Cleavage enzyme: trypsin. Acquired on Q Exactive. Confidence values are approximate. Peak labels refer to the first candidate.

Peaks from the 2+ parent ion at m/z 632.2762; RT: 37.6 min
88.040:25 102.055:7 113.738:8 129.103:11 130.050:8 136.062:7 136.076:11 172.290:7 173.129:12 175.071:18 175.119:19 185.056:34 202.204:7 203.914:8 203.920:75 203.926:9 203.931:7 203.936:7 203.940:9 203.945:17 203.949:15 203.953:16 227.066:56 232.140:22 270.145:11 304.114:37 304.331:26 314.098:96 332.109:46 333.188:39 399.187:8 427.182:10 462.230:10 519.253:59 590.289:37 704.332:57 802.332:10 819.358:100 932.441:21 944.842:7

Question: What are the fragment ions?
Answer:
y1 +R	175.119
y2 +G	232.140
y3 +T	333.188
y4 +E	462.230
y5 +G	519.253
y6 +A	590.289
y7 +N	704.332
y8 +D	819.358
y9 +L	932.441
b1 +[Acetyl]-S	130.050
b3 +DS	332.109
b2-H2O	227.066
b3-H2O	314.098
b4-H2O	427.182
a1	102.055
a3	304.114
imm. D	88.040

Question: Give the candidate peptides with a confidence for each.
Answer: [Acetyl]-SDSLDNAGETGR [high, 99%]

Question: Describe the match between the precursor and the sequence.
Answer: We calculate m/z 632.2760, so the error is +0.3 ppm.